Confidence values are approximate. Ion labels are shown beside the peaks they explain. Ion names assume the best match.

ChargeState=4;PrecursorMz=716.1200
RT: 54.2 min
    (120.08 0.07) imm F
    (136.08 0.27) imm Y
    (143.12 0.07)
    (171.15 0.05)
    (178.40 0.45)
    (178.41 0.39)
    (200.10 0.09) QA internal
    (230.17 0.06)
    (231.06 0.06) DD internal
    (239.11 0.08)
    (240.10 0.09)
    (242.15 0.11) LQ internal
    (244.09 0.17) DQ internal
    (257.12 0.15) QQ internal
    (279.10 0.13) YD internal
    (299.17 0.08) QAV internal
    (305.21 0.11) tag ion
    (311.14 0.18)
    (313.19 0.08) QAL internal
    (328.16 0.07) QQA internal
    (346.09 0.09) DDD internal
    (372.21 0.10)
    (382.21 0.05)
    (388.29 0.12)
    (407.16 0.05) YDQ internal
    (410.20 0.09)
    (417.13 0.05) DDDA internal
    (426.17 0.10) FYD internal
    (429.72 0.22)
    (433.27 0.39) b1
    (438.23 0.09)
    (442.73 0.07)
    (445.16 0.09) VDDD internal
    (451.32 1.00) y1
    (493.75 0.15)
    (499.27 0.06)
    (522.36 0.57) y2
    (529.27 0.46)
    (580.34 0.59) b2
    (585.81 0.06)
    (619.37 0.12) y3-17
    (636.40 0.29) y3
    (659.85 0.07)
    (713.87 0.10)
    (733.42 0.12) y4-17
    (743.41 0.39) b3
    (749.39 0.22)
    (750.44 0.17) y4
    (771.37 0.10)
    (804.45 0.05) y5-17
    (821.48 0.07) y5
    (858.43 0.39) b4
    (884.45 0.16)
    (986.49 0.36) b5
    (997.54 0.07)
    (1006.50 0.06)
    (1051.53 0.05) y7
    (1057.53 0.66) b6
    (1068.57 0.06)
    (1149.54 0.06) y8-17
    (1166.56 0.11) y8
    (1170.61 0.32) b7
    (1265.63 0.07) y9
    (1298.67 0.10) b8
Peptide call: (tmtpro)-QFYDQALQQAVVDDDANNAK(tmtpro) 0.99
Modifications: a TMTpro tag on the N-terminus and a TMTpro tag on K20 | Theoretical neutral mass: 2860.4488 Da | Error: +0.7 ppm | Explained intensity: 68% | Backbone bonds with an ion: 16 of 19 | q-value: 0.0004 | Taxon: Homo sapiens | Order not shown by the fragments: Q9-V11

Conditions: Origin (species): Homo sapiens. Sample details: strain: HCT116; material: cell lysate; extract: soluble fraction after 48-58 °C heat gradient; multiplexed treatments: water control, O-acetyl-ADP-ribose, ADP-ribose, nicotinamide, NAD, AMP (1 mM each). enzyme=trypsin. Instrument: Orbitrap Fusion Lumos; fragmentation: HCD.